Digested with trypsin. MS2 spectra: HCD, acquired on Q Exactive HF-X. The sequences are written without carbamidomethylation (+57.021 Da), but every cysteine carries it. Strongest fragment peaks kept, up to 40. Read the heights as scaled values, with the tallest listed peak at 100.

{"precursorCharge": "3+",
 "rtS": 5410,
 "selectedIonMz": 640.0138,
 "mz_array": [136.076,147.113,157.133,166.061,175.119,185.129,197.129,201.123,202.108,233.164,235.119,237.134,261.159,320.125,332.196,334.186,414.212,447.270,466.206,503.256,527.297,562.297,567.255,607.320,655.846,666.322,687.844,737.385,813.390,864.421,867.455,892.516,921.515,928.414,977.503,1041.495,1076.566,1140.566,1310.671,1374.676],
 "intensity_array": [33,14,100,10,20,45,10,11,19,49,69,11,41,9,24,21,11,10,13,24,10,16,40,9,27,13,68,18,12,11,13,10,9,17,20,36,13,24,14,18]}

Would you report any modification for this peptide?
Yes, the following: oxidation on M15.

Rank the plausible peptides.
  ALFIVPHVLDFVTSM(ox)GR (99%)

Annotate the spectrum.
y1 175.119, y4 466.206, y5 567.255, y6 666.322, y7 813.390, y8 928.414, y9 1041.495, y10 1140.566, y12 1374.676, y12++ 687.844, y13++ 737.385, y15++ 867.455, b2 185.129, b3 332.196, y5-CH4SO 503.256, y8-CH4SO 864.421, y9-CH4SO 977.503, y10-CH4SO 1076.566, y12-CH4SO++ 655.846, a2 157.133, int VP 197.129, int VT 201.123, int LF-CO 233.164, int PH 235.119, int HV 237.134, int LF 261.159, int VPH 334.186, int IVPH 447.270, int PHVLD 562.297